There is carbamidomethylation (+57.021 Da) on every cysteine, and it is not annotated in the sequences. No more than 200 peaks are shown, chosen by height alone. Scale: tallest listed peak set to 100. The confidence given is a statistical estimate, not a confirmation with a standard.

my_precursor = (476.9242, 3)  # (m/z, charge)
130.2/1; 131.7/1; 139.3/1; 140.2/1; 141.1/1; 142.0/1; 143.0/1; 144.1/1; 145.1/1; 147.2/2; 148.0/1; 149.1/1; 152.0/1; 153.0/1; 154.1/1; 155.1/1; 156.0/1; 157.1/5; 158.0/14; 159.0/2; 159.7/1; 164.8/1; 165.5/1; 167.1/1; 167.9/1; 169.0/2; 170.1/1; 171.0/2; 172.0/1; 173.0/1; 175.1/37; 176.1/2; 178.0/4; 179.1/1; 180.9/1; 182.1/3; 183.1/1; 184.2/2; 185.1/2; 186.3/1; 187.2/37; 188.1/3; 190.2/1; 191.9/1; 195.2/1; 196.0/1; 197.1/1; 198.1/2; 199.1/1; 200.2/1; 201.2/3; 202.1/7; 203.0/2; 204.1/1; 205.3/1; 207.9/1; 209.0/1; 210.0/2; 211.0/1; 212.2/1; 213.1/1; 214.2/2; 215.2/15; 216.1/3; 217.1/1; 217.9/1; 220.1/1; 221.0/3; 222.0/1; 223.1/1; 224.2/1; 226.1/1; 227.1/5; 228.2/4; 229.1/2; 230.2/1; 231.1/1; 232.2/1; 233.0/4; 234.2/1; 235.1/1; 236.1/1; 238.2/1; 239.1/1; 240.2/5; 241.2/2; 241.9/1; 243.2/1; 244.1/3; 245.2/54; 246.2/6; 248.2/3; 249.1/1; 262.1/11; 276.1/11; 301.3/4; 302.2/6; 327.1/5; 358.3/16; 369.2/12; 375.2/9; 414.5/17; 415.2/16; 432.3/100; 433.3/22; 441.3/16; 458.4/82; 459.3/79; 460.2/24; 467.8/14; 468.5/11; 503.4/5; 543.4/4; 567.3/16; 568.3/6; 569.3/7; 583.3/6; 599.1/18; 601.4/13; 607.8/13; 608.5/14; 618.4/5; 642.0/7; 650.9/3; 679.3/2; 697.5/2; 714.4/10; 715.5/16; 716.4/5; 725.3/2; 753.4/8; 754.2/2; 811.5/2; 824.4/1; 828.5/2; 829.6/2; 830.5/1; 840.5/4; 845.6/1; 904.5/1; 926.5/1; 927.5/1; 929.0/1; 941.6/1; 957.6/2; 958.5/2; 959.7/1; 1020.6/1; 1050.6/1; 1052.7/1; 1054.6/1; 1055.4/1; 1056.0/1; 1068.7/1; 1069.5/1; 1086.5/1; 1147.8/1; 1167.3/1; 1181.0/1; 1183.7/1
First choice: DVEKELPDKVEK (secure, 99%)
Chemical formula: C62H105N15O23; Error: -0.0 ppm; Share of listed intensity explained: 21%; Backbone bonds with an ion: 10 of 11; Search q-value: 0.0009; Protein: Transcription regulatory protein SNF2 (SNF2, P22082); Taxon: Saccharomyces cerevisiae; Precursor neutral mass: 1427.751 Da; Residues whose order the peaks leave open: D1-V2
Matched peaks:
m/z 187.2: a2
m/z 215.2: b2
m/z 276.1: y2
m/z 375.2: y3
m/z 415.2: y7^2
m/z 503.4: y4
m/z 543.4: y9^2
m/z 583.3: b5-H2O
m/z 599.1: y10-H2O^2
m/z 601.4: b5
m/z 607.8: y10^2
m/z 618.4: y5
m/z 642.0: b11^2
m/z 714.4: b6
m/z 715.5: y6
m/z 716.4: y6 iso1
m/z 828.5: y7
m/z 957.6: y8
m/z 958.5: y8 iso1

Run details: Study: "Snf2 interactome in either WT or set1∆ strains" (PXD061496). Sample organism: Saccharomyces cerevisiae. Sample details: material: Snf2-GFP affinity purification; extract: GFP nanobody pull-down, in-gel trypsin digest. Digestion of the proteins employed trypsin. Spectra from Orbitrap Fusion. Fragments were measured at unit resolution, so match them within 0.5 m/z.